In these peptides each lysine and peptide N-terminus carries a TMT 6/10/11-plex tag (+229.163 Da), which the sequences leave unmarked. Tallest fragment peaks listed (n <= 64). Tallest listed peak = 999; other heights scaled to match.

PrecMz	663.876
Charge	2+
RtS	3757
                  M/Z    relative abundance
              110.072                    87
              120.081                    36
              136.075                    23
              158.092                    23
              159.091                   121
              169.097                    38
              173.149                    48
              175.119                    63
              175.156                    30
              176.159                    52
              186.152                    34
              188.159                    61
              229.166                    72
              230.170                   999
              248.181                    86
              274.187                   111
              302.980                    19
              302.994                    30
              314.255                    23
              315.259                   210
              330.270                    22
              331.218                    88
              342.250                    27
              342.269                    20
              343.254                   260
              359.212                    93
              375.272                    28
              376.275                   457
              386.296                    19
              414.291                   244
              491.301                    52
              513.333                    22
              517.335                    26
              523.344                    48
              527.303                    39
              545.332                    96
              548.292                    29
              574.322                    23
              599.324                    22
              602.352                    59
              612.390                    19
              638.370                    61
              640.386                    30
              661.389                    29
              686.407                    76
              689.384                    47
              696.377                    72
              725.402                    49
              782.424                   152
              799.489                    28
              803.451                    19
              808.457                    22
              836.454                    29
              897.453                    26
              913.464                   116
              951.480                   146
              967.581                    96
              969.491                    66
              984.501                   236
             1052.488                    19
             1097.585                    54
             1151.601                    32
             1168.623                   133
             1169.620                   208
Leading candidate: IAMGSFDK
Confidence: very high, 99%
Calculated mass: 1325.7419 Da; Matched intensity: 60%; Backbone bonds with an ion: 7 of 7; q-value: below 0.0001; Source protein: Medium-chain specific acyl-CoA dehydrogenase, mitochondrial (ACADM, A0A3Q2HVF7); Position in protein: 278-285; Order not shown by the fragments: none
Interpreted peaks:
| m/z | ion |
|---|---|
| 120.081 | imm. F |
| 230.170 | cleaved tag |
| 315.259 | a1 |
| 343.254 | b1 |
| 376.275 | y1 |
| 386.296 | a2 |
| 414.291 | b2 |
| 491.301 | y2 |
| 517.335 | a3 |
| 545.332 | b3 |
| 602.352 | b4 |
| 638.370 | y3 |
| 661.389 | a5 |
| 689.384 | b5 |
| 725.402 | y4 |
| 782.424 | y5 |
| 808.457 | a6 |
| 836.454 | b6 |
| 913.464 | y6 |
| 951.480 | b7 |
| 984.501 | y7 |

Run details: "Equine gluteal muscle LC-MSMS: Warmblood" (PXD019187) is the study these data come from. organism=Equus caballus. Experimental condition: strain: Warmblood; material: gluteus medius muscle; mixed groups: myofibrillar myopathy and control horses in one TMT10 set; extract: RIPA buffer protein extract, tryptic peptides. Proteolysis: trypsin. Acquisition instrument: Q Exactive HF.